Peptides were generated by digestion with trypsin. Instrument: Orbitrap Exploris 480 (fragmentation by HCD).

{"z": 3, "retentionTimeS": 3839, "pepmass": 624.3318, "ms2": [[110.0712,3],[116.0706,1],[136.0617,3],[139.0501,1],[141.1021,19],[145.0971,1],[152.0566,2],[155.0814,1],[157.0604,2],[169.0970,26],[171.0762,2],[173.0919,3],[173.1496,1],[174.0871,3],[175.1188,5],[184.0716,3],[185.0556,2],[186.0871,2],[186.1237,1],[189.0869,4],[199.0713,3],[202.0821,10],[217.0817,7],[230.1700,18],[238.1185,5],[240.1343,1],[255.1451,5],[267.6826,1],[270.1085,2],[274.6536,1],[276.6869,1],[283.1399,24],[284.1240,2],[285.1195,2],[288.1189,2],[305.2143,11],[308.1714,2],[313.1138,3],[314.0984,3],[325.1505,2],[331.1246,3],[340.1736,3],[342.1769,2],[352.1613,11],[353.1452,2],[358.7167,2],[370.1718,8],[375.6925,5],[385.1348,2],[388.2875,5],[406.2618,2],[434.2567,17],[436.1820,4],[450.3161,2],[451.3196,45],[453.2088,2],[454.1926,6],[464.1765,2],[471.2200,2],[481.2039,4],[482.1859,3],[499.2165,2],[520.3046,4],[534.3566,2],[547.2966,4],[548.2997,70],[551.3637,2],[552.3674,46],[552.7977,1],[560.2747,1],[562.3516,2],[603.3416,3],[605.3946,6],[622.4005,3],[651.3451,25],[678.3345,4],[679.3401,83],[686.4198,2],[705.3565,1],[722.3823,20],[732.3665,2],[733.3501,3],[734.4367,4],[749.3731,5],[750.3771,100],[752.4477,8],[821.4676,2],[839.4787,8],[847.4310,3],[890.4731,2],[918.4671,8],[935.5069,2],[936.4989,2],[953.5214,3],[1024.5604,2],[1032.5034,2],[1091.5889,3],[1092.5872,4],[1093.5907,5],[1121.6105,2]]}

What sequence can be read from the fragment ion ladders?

The precursor has m/z 624.3318 and charge 3+, which gives a neutral mass of 1869.974 Da.

y-ion ladder, read starting at the C-terminus, from H2O plus a proton (19.018):
y1 451.3196: +432.3018 = K(+304.21)
y2 552.3674: +101.0478 = T
y4 752.4477: +200.0803 = a gap that may be A + E (this step gives no order)
y5 839.4787: +87.0310 = S
y6 953.5214: +114.0427 = N
y7 1024.5604: +71.0390 = A
y8 1121.6105: +97.0501 = P
Spacing between the final y ion and MH+: 749.37 = a gap (residues unknown)

b ladder (N-terminus first), start = proton (1.007):
b1 434.2567: +433.2494 = E with the terminal +304.21
b2 548.2997: +114.0430 = N
b3 679.3401: +131.0404 = M
b4 750.3771: +71.0370 = A
b5 847.4310: +97.0539 = P
b6 918.4671: +71.0361 = A
b7 1032.5034: +114.0363 = N

Sequence with mass gaps: (tmtpro)-ENMAPANS<gap 200.0803>TK(tmtpro).

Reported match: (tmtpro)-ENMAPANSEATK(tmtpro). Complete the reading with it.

200.0803: EA, 200.080 by calculation
The whole peptide comes to 1869.975 Da, against 1869.974 measured.

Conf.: 0.99
Assigned peaks:
y1	451.3196
y2	552.3674
y2++	276.6869
y4	752.4477
y5	839.4787
y6	953.5214
y7	1024.5604
y8	1121.6105
b1	434.2567
b2	548.2997
b3	679.3401
b4	750.3771
b5	847.4310
b6	918.4671
b7	1032.5034
y2-H2O	534.3566
y2-H2O++	267.6826
y3-H2O	605.3946
y4-H2O	734.4367
y5-H2O	821.4676
y6-H2O	935.5069
y6-NH3	936.4989
y8-NH3++	552.7977
b4-H2O	732.3665
b4-NH3	733.3501
a1	406.2618
a2	520.3046
a3	651.3451
a4	722.3823
a6	890.4731
AP-CO internal	141.1021
AT-CO internal	145.0971
AT-H2O internal	155.0814
AP internal	169.0970
AT internal	173.0919
NS-CO internal	174.0871
NS-H2O internal	184.0716
AN internal	186.0871
SE-CO internal	189.0869
SE-H2O internal	199.0713
NS internal	202.0821
SE internal	217.0817
APA internal	240.1343
SEA-H2O internal	270.1085
PAN internal	283.1399
SEA internal	288.1189
NSE-H2O internal	313.1138
NSE internal	331.1246
PANS internal	370.1718
PANSE internal	499.2165
whole tag	305.2143